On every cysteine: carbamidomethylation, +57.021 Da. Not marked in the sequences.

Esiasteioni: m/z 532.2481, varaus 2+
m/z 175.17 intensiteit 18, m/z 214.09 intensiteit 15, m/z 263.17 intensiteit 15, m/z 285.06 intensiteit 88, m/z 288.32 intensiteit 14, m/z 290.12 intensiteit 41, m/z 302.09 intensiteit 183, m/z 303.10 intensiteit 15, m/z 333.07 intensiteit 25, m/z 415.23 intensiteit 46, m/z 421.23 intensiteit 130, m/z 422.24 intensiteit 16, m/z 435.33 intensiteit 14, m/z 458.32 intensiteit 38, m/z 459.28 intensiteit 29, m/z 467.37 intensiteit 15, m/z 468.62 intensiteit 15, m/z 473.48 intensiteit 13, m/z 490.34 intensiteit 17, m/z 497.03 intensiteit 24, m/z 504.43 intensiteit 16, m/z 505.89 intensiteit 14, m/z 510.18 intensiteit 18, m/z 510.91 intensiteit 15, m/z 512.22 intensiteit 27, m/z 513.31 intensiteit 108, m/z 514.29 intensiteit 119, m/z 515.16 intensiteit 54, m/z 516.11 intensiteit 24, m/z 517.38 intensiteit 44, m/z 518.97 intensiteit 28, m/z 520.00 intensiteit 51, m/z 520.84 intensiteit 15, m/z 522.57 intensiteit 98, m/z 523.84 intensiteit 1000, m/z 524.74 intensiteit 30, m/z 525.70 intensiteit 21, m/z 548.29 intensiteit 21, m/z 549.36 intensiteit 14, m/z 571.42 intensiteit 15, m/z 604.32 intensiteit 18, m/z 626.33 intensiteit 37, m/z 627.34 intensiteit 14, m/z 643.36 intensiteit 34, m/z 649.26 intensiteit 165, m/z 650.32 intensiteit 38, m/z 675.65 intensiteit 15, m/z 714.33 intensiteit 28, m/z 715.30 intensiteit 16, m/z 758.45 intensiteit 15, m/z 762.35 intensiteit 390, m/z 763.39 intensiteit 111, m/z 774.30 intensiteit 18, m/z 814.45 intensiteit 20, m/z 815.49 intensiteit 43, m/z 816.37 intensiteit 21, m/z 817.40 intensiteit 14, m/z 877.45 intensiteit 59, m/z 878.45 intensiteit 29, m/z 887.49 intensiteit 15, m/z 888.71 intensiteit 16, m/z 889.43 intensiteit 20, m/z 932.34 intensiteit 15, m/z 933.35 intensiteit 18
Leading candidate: WDLDLMDR - near certain, 98%
Modifications: none | Formula: C46H70N12O15S | Precursor error: +1.1 ppm | Matched intensity: 38% | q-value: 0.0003 | Neutral mass: 1062.482 Da | Stretches of unproven order: D4-L5, D7-R8
Labelled peaks:
285.06  b2-NH3
290.12  y2
302.09  b2
415.23  b3
421.23  y3
422.24  y3 13C
512.22  b4-H2O
626.33  b5-NH3
627.34  b5-NH3 13C
643.36  b5
649.26  y5
650.32  y5 13C
762.35  y6
763.39  y6 13C
877.45  y7
878.45  y7 13C

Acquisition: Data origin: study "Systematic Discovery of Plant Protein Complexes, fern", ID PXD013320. Sampled organism(s): Ceratopteris richardii. Sample details: run type: fraction series; material: frond extract; extract: native extract, size exclusion chromatography. Proteolysis: trypsin. Analysis was carried out on Orbitrap Fusion. MS2 resolution: low (0.5 m/z tolerance).